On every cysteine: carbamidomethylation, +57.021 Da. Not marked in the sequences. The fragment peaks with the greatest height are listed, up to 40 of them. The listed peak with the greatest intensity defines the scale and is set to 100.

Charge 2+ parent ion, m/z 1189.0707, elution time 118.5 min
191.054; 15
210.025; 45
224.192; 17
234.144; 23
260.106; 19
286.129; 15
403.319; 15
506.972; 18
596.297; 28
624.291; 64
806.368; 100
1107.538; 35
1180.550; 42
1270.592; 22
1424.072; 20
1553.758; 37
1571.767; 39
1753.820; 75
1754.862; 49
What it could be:
- MQLNHPYTWVSTLPESCVSK	90%
PTMs: only the fixed ones
Precursor error: +1.1 ppm
Intensity explained: 71%
Bonds covered: 5 of 19
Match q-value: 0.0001
Observed mass: 2376.127 Da
Peak assignments: 234.144 = y2, 260.106 = b2, 596.297 = a5, 624.291 = b5, 806.368 = y7, 1107.538 = y10, 1180.550 = precursor-NH3²⁺, 1270.592 = b10, 1553.758 = b13-H2O, 1571.767 = b13, 1753.820 = y15

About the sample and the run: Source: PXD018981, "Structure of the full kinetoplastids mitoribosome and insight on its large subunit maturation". The study's record names Leishmania tarentolae and Trypanosoma cruzi cruzi. Enzyme used for proteolysis: trypsin. Spectrometer: Q Exactive.